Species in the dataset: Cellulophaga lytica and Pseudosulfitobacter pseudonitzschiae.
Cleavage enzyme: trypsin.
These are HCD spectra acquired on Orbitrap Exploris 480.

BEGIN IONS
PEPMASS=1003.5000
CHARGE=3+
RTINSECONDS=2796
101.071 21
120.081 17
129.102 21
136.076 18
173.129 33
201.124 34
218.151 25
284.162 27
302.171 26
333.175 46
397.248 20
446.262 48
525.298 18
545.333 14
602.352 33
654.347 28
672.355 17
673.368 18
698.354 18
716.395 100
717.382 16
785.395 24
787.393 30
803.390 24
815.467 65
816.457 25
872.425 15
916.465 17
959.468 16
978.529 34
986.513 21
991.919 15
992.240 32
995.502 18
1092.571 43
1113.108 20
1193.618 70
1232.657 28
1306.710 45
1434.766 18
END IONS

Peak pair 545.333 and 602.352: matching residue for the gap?
With a residue mass of 57.021, glycine (G) matches the gap of 57.019.

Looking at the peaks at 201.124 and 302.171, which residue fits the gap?
Taking the difference yields 101.047, in agreement with threonine (T), residue mass 101.048.

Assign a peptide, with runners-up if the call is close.
TVTLGAEMLEADNQTQLTNYVNGVIDAK
Confidence: 99%

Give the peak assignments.
y2	218.151
y3	333.175
y4	446.262
y5	545.333
y6	602.352
y7	716.395
y8	815.467
y9	978.529
y10	1092.571
y11	1193.618
y12	1306.710
y13	1434.766
b2	201.124
b3	302.171
b7	672.355
b8	803.390
y1-H2O	129.102
b3-H2O	284.162
b4-H2O	397.248
b6-H2O	525.298
b7-H2O	654.347
b8-H2O	785.395
a2	173.129
Imm-Q	101.071
Imm-Y	136.076

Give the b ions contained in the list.
b2, b3, b7 and b8.